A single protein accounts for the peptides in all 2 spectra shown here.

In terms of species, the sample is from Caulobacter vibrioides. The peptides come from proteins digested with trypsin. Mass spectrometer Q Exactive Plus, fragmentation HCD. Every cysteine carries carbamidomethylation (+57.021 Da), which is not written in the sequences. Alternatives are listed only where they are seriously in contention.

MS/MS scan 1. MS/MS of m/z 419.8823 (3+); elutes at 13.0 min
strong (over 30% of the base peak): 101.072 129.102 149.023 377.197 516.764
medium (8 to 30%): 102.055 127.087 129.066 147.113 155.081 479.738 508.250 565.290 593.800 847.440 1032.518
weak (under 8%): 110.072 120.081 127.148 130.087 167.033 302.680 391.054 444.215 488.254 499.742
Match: AGPGQNEFRGPK [99%]
Fragment annotation:
m/z 147.113: y1
m/z 302.680: y5^2
m/z 847.440: y7
m/z 488.254: y8^2
m/z 1032.518: y9
m/z 516.764: y9^2
m/z 565.290: y10^2
m/z 377.197: y10^3
m/z 593.800: y11^2
m/z 129.066: b2
m/z 129.102: y1-H2O
m/z 130.087: y1-NH3
m/z 479.738: y8-NH3^2
m/z 508.250: y9-NH3^2
m/z 101.072: a2
m/z 127.087: GP-CO internal
m/z 155.081: GP internal
m/z 102.055: imm. E
m/z 120.081: imm. F

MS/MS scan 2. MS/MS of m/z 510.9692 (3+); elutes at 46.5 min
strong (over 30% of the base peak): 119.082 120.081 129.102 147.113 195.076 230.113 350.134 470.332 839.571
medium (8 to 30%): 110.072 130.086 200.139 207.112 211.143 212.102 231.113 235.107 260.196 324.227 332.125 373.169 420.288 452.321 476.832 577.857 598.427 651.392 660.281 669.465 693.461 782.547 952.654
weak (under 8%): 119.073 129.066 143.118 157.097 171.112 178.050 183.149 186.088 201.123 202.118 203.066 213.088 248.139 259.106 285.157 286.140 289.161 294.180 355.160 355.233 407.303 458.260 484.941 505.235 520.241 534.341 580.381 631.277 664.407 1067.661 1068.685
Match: TQFSDLGLAKPLLK [99%]
Fragment annotation:
m/z 147.113: y1
m/z 260.196: y2
m/z 470.332: y4
m/z 598.427: y5
m/z 669.465: y6
m/z 782.547: y7
m/z 839.571: y8
m/z 420.288: y8^2
m/z 952.654: y9
m/z 476.832: y9^2
m/z 534.341: y10^2
m/z 577.857: y11^2
m/z 651.392: y12^2
m/z 230.113: b2
m/z 129.102: y1-H2O
m/z 130.086: y1-NH3
m/z 452.321: y4-H2O
m/z 212.102: b2-H2O
m/z 213.088: b2-NH3
m/z 202.118: a2
m/z 143.118: LG-CO internal
m/z 171.112: LG internal
m/z 183.149: PL-CO internal
m/z 200.139: AK internal
m/z 203.066: SD internal
m/z 207.112: FS-CO internal
m/z 211.143: PL internal
m/z 235.107: FS internal
m/z 286.140: DLG internal
m/z 324.227: PLL internal
m/z 332.125: FSD-H2O internal
m/z 350.134: FSD internal
m/z 355.233: LGLA internal
m/z 373.169: SDLG internal
m/z 120.081: imm. F

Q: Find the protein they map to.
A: DEAD-box ATP-dependent RNA helicase RhpA (CCNA_00878, A0A0H3C5T6).

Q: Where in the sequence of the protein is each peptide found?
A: TQFSDLGLAKPLLK (2-15), AGPGQNEFRGPK (451-462).

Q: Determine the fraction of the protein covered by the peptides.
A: Of 476 residues, they cover 26 (5%).